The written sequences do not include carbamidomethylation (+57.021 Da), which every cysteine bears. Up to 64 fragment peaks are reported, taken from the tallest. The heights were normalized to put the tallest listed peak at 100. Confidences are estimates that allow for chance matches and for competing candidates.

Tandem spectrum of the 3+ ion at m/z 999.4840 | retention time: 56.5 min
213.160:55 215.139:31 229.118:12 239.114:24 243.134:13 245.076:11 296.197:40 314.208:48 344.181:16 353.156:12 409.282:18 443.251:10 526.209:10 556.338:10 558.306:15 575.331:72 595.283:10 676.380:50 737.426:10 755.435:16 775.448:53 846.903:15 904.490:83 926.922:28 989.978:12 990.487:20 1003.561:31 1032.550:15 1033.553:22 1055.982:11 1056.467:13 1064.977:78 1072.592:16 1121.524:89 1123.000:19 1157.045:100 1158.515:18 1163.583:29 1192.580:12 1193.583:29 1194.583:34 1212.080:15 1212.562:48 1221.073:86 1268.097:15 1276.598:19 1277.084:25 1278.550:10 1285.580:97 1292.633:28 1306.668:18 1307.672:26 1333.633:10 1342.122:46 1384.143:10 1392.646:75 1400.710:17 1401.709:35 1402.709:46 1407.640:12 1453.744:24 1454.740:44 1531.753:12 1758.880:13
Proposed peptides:
#1 VLTLEQALEFCREDECVEVTPGFVR - near certain
Modified residues: only the fixed ones; Elemental formula: C130H206N34O43S2; Mass error: -3.9 ppm; Intensity explained: 73%; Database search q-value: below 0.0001; From protein: Large ribosomal subunit assembly factor BipA (typA, Q0RCR8); Residues: 568-592; Taxon: Frankia alni
Labelled peaks: 213.160 = b2; 215.139 = internal LT; 229.118 = internal VE; 243.134 = internal LE; 245.076 = internal ED; 296.197 = b3-H2O; 314.208 = b3; 344.181 = internal TLE; 409.282 = b4-H2O; 556.338 = b5; 558.306 = y5-NH3; 575.331 = y5; 676.380 = y6; 737.426 = b7-H2O; 755.435 = b7; 775.448 = y7; 846.903 = y14^2+; 904.490 = y8; 926.922 = y15^2+; 1003.561 = y9; 1055.982 = y17-H2O^2+; 1056.467 = y17-NH3^2+; 1064.977 = y17^2+; 1121.524 = y18^2+; 1157.045 = y19^2+; 1163.583 = y10; 1212.080 = y20-H2O^2+; 1212.562 = y20-NH3^2+; 1221.073 = y20^2+; 1276.598 = y21-H2O^2+; 1277.084 = y21-NH3^2+; 1285.580 = y21^2+; 1292.633 = y11; 1333.633 = y22-NH3^2+; 1342.122 = y22^2+; 1384.143 = y23-NH3^2+; 1392.646 = y23^2+; 1407.640 = y12

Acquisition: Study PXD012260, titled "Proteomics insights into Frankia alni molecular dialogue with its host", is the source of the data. Sample: Frankia alni ACN14a. Sample details: strain: ACN14a. The proteins had been digested by trypsin. Instrument: Q Exactive.